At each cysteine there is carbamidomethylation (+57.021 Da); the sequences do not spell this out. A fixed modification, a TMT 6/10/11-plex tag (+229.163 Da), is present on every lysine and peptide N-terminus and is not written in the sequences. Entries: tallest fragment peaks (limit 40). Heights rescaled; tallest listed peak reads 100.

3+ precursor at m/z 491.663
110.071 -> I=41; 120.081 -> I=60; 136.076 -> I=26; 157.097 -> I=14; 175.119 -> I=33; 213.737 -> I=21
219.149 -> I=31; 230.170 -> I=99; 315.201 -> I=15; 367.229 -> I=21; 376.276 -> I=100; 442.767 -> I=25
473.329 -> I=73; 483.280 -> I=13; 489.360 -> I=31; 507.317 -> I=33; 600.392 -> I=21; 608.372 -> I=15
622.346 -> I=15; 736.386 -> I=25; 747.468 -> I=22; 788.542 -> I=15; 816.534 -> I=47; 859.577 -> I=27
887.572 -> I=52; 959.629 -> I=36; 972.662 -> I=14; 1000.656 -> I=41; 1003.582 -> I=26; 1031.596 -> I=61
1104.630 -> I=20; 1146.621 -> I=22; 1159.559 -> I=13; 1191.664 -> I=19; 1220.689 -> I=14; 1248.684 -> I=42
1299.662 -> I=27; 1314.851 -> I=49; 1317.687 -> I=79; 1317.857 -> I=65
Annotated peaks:
376.28 → y1
473.33 → y2
816.53 → b3
887.57 → b4
1000.66 → b5
788.54 → a3
859.58 → a4
972.66 → a5
230.17 → intact tag
Candidate: KTQALPK
Estimated probability: 95%
Competing matches: n/a
Modifications: only the fixed ones
Bond coverage: 4 of 6
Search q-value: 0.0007
Source protein: Adenosine kinase (ADK, P55263)
Protein positions: 264-270
Precursor neutral mass: 1471.967 Da

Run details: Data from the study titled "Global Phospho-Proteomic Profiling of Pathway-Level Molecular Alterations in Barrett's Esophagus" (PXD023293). The biological material was derived from Homo sapiens. Sample details: material: esophageal biopsy; multiplexed: Barrett's esophagus, paired adjacent normal and non-Barrett's control biopsies. Digest: trypsin. Instrument: Q Exactive HF-X. These are deconvoluted peaks, so an ion of higher charge, the precursor included, can appear at its 1+ m/z.